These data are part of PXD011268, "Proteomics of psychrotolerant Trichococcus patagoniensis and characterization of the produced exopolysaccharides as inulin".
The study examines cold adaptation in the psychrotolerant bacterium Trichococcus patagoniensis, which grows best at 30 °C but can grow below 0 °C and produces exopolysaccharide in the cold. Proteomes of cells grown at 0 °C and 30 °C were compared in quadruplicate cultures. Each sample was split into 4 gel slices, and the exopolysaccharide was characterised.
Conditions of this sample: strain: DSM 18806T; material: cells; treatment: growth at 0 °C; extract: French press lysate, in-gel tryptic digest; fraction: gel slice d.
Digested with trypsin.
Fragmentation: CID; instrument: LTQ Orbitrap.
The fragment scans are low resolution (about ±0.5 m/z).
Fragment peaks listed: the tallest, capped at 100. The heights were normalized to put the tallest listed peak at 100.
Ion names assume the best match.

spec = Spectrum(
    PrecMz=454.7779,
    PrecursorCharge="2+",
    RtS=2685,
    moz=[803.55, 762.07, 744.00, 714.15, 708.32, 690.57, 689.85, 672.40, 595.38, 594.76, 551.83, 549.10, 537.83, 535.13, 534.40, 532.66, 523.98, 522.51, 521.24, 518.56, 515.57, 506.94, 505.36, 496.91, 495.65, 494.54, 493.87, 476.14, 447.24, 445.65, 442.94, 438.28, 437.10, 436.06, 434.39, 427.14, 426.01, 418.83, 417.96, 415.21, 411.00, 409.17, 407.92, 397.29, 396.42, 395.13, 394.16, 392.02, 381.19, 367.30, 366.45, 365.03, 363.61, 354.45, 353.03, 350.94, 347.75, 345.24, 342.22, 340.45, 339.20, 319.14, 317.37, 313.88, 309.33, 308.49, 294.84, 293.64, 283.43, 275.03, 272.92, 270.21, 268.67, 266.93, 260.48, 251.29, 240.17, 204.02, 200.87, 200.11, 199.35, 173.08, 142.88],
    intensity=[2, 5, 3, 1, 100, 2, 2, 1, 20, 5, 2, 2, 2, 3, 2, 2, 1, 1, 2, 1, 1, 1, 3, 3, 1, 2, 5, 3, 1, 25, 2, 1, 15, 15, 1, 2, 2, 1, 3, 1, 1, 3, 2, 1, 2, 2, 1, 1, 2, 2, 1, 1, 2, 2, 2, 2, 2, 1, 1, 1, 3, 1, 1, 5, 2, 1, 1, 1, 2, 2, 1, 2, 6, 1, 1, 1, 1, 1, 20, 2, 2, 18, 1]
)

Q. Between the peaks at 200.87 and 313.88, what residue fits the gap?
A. Gap of 113.01 observed, consistent with residue mass 113.08 for leucine or isoleucine (L/I).

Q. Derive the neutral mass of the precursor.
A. It is 907.541 Da, since (m/z − 1.00728) × 2 gives that value.

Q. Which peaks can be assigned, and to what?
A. y5 = 595.38; y6 = 708.32; y6 2+ = 354.45; b2 = 200.87; b3 = 313.88; b7 = 762.07; y4-H2O = 476.14; a2 = 173.08; p-H2O 2+ = 445.65

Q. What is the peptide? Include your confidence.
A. SLLTSFLK
Confidence: confident, 98%